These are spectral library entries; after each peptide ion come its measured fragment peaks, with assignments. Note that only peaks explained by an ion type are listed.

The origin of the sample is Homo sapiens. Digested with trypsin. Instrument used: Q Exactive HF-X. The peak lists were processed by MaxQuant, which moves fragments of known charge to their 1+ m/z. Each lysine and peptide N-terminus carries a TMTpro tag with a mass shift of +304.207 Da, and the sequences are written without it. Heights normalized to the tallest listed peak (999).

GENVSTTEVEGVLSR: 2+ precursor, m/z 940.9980
1880.988: 999 prec
531.325: 233 y5
175.119: 225 y1
1177.608: 180 y11
305.214: 173 cleaved tag
605.322: 134 b3
759.435: 131 y7
1390.718: 130 y13
704.390: 80 b4
931.993: 69 prec-H2O^2+
491.278: 65 b2
1276.674: 65 y12
1122.561: 60 b8
362.235: 57 b1
676.395: 53 a4
158.092: 49 y1-NH3
1519.763: 49 y14
Match confidence: secure, 99%

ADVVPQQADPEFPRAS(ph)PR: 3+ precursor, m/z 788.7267
1038.548: 999 y9-H3PO4
689.416: 548 b4
272.172: 453 y2
590.348: 413 b3
491.279: 261 b2
175.119: 163 y1
1577.780: 134 y14-H3PO4
812.452: 127 y7-H3PO4
226.119: 125 internal-PQ
1136.526: 106 y9
540.241: 105 internal-PQQAD
354.178: 84 internal-PQQ
376.252: 68 b1
1228.649: 61 b9
661.422: 59 a4
305.214: 55 cleaved tag
227.103: 52 internal-PE
665.383: 47 y6-H3PO4
562.353: 47 a3
914.528: 34 b6
Match confidence: secure, 99%

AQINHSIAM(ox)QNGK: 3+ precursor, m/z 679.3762
731.438: 999 b4
110.072: 995 imm(H)
937.515: 916 b6-H2O
955.529: 882 b6
868.497: 697 b5
504.311: 466 b2
840.501: 406 a5
508.342: 400 y2
622.385: 334 y3
927.534: 331 a6
617.395: 330 b3
904.519: 256 y6-CH4SO
1050.603: 234 b7-H2O
833.482: 208 y5-CH4SO
376.252: 192 b1
1139.650: 185 b8
750.444: 161 y4
305.214: 157 cleaved tag
451.320: 156 y1
733.417: 150 y4-NH3
1040.618: 129 a7
851.470: 120 b5-NH3
1068.613: 110 b7
1222.687: 98 b9-CH4SO
225.098: 94 internal-HS
703.443: 86 a4
207.088: 84 internal-HS-H2O
1017.602: 79 y7-CH4SO
Match confidence: secure, 99%

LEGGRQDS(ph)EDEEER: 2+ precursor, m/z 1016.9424
1060.570: 999 b7
175.119: 879 y1
304.162: 751 y2
562.246: 743 y4
875.336: 602 y7-H3PO4
112.087: 302 imm(R-NH3)
547.342: 284 b2
433.206: 182 y3
544.235: 171 y4-H2O
418.299: 147 b1
Match confidence: secure, 99%

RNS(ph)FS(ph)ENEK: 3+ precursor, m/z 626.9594
644.380: 999 b3-H3PO4
451.320: 565 y1
791.448: 523 b4-H3PO4
305.214: 415 cleaved tag
694.406: 205 y3
479.727: 199 b5-H3PO4^2+
580.363: 185 y2
120.081: 171 imm(F)
892.469: 171 y5-H3PO4
288.183: 151 b2^2+
Match confidence: secure, 99%